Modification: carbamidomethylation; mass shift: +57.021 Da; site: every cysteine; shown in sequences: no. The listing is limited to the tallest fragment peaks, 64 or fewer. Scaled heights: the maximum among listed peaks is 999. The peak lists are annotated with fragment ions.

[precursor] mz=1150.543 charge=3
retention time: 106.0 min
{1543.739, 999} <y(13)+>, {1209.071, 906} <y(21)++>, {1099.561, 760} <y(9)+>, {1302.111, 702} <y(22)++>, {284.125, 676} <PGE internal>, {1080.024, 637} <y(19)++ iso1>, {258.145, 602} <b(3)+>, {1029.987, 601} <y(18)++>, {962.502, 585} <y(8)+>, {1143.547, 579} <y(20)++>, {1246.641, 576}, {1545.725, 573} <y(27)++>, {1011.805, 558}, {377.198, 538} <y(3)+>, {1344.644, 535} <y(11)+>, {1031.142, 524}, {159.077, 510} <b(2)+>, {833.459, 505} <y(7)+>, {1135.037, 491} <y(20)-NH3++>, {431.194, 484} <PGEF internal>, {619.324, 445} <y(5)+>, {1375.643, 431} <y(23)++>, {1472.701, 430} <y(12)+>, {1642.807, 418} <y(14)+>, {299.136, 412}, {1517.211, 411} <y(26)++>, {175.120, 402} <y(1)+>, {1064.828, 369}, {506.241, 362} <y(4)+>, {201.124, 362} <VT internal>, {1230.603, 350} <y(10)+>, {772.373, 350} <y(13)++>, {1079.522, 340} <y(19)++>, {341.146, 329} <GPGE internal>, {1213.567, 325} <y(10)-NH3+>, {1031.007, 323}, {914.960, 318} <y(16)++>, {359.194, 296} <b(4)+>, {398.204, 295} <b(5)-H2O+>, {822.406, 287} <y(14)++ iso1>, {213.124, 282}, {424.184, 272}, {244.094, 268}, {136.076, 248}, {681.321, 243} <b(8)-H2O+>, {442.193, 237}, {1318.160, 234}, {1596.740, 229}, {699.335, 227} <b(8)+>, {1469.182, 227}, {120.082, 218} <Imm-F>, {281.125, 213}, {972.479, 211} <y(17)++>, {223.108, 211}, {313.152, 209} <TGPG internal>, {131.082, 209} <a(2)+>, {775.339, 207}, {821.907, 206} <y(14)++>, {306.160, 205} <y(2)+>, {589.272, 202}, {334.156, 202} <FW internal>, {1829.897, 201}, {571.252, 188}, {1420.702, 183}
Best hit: SAVTGPGEFWMQVDDSVVAQNMHETILEAMR isolated at M+1 (0.90)
Modifications: none
Chemical formula: C148H230N40O49S3
Source protein: Insulin receptor substrate 1 (IRS1, P35568)
Residues: 228-258
Organism: Homo sapiens

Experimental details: The sample material stems from Homo sapiens. Conditions of this sample: material: bladder tissue; method: LC-MS/MS, Q Exactive HF. Enzyme used for proteolysis: trypsin. The fragmentation method was HCD.